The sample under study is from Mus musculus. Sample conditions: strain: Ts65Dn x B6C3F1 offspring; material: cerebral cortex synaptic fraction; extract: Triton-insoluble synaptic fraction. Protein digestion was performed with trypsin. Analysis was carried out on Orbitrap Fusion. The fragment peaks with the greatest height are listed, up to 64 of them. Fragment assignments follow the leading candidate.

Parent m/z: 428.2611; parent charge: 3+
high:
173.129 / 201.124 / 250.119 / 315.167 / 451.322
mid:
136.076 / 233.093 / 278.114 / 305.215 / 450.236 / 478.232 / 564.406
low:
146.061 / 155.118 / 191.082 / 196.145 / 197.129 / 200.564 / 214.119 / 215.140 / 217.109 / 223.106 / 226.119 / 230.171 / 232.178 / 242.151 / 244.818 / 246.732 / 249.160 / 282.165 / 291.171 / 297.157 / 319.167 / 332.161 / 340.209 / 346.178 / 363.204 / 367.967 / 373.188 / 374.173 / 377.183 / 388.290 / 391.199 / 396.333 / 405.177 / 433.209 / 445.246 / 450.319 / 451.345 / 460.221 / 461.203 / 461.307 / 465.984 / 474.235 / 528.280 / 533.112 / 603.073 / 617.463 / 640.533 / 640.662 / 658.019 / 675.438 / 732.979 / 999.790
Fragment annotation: y1 +K(tmtpro) 451.322, y2 +L 564.406, b2 +TV 201.124, b3 +N 315.167, b4 +Y 478.232, y3-NH3 675.438, b3-H2O 297.157, b4-H2O 460.221, b4-NH3 461.203, a2 173.129, a4 450.236, int. VN 214.119, int. IQ 242.151, int. NY-CO 250.119, int. NY 278.114, int. VNY 377.183, int. NYI 391.199, immonium Y 136.076, tag ion 305.215
Proposed sequence: TVNYIQLK(tmtpro) (98%)
Elemental formula: C53[13C]7H100N12[15N]2O16; Explained intensity: 77%; Cleavages seen: 5 of 7; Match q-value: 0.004; Precursor neutral mass: 1281.761 Da; Residues whose order the peaks leave open: T1-V2, I5-Q6